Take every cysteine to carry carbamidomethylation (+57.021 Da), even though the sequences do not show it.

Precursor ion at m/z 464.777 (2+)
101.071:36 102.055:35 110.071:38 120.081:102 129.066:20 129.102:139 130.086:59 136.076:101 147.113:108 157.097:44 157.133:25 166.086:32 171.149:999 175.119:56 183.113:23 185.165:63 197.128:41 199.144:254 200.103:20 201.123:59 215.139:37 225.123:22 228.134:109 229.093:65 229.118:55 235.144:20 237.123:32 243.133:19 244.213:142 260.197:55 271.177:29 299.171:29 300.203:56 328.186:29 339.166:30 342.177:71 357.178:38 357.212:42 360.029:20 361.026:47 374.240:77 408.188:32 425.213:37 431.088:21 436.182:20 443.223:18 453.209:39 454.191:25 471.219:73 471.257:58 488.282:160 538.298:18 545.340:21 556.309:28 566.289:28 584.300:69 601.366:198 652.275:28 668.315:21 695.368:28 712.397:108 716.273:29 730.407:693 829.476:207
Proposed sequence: VVEINNLK (secure)
PTMs: none | Cleavages seen: 7 of 7 | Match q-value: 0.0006 | Residues whose order the peaks leave open: none
Fragment ions: Imm-E = 102.055, y1-H2O = 129.102, y1-NH3 = 130.086, y1 = 147.113, a2 = 171.149, b2 = 199.144, VE-CO internal = 201.123, EI-CO internal = 215.139, EI-H2O internal = 225.123, IN internal = 228.134, NN internal = 229.093, VE internal = 229.118, EI internal = 243.133, y2 = 260.197, b3 = 328.186, EIN-H2O internal = 339.166, INN internal = 342.177, EIN internal = 357.178, y3-NH3 = 357.212, y3 = 374.240, EINN internal = 471.219, y4-NH3 = 471.257, y4 = 488.282, y5 = 601.366, y6-H2O = 712.397, y6 = 730.407, y7 = 829.476

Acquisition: The biological material was derived from Entamoeba histolytica HM-1:IMSS. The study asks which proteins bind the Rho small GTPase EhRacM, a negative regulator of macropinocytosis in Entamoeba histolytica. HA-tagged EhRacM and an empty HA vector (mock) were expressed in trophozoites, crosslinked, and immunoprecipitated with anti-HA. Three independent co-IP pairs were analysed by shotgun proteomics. The sample: strain: HM-1:IMSS; material: trophozoites; genotype: empty vector (pEhEx-HA mock); treatment: DSP crosslinking; medium: BIS medium; extract: anti-HA co-immunoprecipitation eluate. The digest was prepared with trypsin. Mass spectrometer used: Orbitrap Fusion Lumos.